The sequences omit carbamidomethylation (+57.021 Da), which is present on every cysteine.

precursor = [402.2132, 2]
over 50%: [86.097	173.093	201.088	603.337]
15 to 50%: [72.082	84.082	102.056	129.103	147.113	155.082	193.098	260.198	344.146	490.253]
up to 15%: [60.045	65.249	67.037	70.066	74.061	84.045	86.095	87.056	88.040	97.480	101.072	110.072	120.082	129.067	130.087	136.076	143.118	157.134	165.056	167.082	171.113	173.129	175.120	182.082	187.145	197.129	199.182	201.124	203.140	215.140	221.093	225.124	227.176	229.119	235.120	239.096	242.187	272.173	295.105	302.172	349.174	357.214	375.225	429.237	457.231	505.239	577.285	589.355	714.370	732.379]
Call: AEIDDLK
Certainty: 0.85
Competing matches: AEDLDLK [0.10]
Modified residues: none
Formula: C34H58N8O14
Theoretical neutral mass: 802.4072 Da
Error: +5.7 ppm
Cleavages seen: 6 of 6
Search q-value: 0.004
Order taken from the database: none
Matched peaks under the best match:
* 84.045 = imm E-H2O
* 84.082 = imm K-NH3
* 86.097 = imm L/I
* 88.040 = imm D
* 102.056 = imm E
* 129.103 = y1-H2O
* 130.087 = y1-NH3
* 147.113 = y1
* 173.093 = a2
* 201.088 = b2
* 201.124 = ID-CO internal
* 229.119 = ID internal
* 242.187 = y2-H2O
* 260.198 = y2
* 302.172 = y5^2
* 344.146 = IDD internal
* 357.214 = y3-H2O
* 375.225 = y3
* 457.231 = IDDL internal
* 490.253 = y4
* 603.337 = y5
* 714.370 = y6-H2O
* 732.379 = y6

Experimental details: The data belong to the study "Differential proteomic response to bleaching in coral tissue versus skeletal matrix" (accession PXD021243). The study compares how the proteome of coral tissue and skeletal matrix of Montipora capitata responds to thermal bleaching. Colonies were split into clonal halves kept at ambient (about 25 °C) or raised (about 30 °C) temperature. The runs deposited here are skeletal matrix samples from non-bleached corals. The sample: organism: Montipora capitata; material: skeletal matrix; treatment: non-bleached. The protease here was trypsin. Fragmentation: HCD; instrument: Q Exactive.